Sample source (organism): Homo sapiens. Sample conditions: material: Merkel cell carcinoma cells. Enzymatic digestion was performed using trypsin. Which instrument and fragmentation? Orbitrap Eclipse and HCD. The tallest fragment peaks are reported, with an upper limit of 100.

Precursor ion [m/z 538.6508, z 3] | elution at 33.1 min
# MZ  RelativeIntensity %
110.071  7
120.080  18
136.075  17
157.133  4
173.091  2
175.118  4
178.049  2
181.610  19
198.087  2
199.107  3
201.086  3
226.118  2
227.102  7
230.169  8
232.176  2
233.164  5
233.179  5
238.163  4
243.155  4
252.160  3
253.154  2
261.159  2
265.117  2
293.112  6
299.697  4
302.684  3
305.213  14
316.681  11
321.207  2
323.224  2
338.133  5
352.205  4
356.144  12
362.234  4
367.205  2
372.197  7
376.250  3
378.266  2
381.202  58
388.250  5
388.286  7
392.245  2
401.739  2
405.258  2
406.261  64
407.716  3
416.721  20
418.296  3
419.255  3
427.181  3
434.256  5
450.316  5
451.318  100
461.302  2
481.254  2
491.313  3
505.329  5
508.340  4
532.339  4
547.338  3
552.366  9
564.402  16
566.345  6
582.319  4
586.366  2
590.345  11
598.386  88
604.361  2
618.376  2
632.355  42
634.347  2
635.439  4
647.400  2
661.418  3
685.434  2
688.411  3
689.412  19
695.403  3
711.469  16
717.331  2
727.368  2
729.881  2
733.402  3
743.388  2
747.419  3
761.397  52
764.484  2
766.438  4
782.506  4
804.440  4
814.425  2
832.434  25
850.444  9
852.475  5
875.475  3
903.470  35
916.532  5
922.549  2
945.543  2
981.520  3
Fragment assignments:
451.318 → y1
598.386 → y2
299.697 → y2 2+
711.469 → y3
782.506 → y4
406.261 → b1
632.355 → b3
761.397 → b4
832.434 → b5
903.470 → b6
743.388 → b4-H2O
814.425 → b5-H2O
378.266 → a1
604.361 → a3
733.402 → a4
804.440 → a5
875.475 → a6
173.091 → int EA-CO
199.107 → int PE-CO
201.086 → int EA
227.102 → int PE
233.164 → int LF-CO
261.159 → int LF
338.133 → int PEE-H2O
356.144 → int PEE
427.181 → int PEEA
120.080 → imm F
305.213 → intact tag
Interpretation: [TMTpro]-TPEEAALFK[TMTpro], almost certain
Molecular formula: C62[13C]14H122N12[15N]4O21; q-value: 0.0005; From protein: E3 SUMO-protein ligase RanBP2 (RANBP2, P49792); Organism: Homo sapiens; Residues the ladder does not order: P2-E3